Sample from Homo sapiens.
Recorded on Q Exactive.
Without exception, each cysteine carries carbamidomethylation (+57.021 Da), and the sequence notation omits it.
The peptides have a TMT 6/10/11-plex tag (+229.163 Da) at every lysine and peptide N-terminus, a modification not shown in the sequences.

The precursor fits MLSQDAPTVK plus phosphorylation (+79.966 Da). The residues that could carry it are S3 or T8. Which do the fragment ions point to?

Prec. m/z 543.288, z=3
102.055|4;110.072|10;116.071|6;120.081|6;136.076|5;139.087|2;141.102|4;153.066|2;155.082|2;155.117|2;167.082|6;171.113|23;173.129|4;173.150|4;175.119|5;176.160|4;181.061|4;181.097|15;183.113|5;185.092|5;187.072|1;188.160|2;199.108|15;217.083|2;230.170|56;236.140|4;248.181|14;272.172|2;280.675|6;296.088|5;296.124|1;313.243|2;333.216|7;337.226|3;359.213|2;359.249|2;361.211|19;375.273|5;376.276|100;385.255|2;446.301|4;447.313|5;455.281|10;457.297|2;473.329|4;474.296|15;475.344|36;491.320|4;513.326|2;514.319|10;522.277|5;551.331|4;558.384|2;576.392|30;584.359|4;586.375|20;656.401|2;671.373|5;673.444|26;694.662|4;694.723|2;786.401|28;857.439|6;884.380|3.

Assigned site S3: MLS(+79.97)QDAPTVK. The ion evidence from y4++ at 337.226, y3 at 576.392 and y4 at 673.444 matches a modified S3 and not a modification on T8.

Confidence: 99%
Assignments: 376.276 y1; 475.344 y2; 576.392 y3; 673.444 y4; 337.226 y4++; 361.211 b1; 474.296 b2; 884.380 b5; 359.249 y1-NH3; 558.384 y3-H2O; 671.373 b4-H3PO4; 786.401 b5-H3PO4; 857.439 b6-H3PO4; 333.216 a1; 446.301 a2; 171.113 internal PT-CO; 181.097 internal PT-H2O; 187.072 internal DA; 199.108 internal PT; 230.170 cleaved tag